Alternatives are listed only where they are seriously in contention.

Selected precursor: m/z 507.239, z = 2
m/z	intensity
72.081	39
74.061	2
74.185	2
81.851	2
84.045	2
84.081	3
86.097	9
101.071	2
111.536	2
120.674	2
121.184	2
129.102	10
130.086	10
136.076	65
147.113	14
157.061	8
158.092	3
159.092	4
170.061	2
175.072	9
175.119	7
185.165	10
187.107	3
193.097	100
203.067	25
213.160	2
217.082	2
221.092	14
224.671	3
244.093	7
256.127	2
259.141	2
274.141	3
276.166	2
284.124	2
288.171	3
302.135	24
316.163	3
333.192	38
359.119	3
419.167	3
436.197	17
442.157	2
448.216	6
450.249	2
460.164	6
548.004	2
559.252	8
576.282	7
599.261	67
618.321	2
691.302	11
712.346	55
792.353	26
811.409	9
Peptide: SDVLYC(cam)TR
Assignment confidence: near certain
Modifications: carbamidomethylation on C6
Intensity explained: 53%
Cleavages seen: 6 of 7
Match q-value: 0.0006
Neutral mass: 1012.463 Da
Residues the ladder does not order: S1-D2
Fragment assignments:
y4 599.261
Y immonium 136.076
y5 712.346
V immonium 72.081
b2 203.067
b3 302.135
y3 436.197
internal VL-CO 185.165
y6 811.409
a2 175.072
L/I immonium 86.097
y1 175.119
a3 274.141
y3-NH3 419.167
y1-NH3 158.092
T immonium 74.061
internal VL 213.160
y2 276.166
b3-H2O 284.124
y2-NH3 259.141

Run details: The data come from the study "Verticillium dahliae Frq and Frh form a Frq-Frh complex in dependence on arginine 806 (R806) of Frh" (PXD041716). The sample is from Verticillium dahliae JR2. Recorded for this sample: strain: JR2; material: mycelium; medium: simulated xylem medium; time: 2 days; extract: GFP pull-down eluate. Digestion was done with trypsin. Data acquired on Q Exactive HF. Processing: isotope clusters collapsed and converted to charge 1; other peaks left as measured.